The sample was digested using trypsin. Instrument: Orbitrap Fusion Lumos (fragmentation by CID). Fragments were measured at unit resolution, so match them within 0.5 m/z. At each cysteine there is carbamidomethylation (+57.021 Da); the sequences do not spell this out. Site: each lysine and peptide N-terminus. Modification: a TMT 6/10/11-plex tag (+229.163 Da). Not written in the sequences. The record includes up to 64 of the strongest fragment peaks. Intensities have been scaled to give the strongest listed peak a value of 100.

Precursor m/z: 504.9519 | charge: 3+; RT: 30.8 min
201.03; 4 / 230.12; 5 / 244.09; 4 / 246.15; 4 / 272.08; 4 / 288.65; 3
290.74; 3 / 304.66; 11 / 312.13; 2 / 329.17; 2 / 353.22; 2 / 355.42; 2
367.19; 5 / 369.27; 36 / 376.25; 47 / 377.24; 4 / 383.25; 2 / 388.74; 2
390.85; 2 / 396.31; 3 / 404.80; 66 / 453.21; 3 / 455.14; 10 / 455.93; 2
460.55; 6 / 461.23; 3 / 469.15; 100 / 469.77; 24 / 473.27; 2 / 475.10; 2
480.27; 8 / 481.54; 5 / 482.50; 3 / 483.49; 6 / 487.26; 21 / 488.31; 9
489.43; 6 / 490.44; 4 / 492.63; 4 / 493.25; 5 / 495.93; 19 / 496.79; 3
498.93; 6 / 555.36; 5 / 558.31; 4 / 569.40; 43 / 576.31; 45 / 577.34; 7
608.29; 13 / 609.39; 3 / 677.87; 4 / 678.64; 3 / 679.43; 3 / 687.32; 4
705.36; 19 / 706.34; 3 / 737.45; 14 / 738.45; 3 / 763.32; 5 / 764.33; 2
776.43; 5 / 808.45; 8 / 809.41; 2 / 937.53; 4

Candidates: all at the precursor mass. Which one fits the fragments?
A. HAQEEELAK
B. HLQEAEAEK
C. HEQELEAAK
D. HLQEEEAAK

B, which is HLQEAEAEK.

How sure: high
What each peak is: 469.15 -> b6++; 404.80 -> b5++; 376.25 -> y1; 576.31 -> y3; 569.40 -> b8++; 369.27 -> b4++; 487.26 -> y2-H2O; 705.36 -> y4; 495.93 -> b7-H2O++; 737.45 -> b4; 608.29 -> b3; 304.66 -> b3++; 488.31 -> y2-H2O 13C; 480.27 -> b2; 808.45 -> b5; 577.34 -> y3 13C; 776.43 -> y5; 367.19 -> b1; 558.31 -> y3-H2O; 377.24 -> y1 13C; 937.53 -> b6; 453.21 -> y6++; 706.34 -> y4 13C; 609.39 -> b3 13C; 738.45 -> b4 13C; 388.74 -> y5++; 353.22 -> y4++; 809.41 -> b5 13C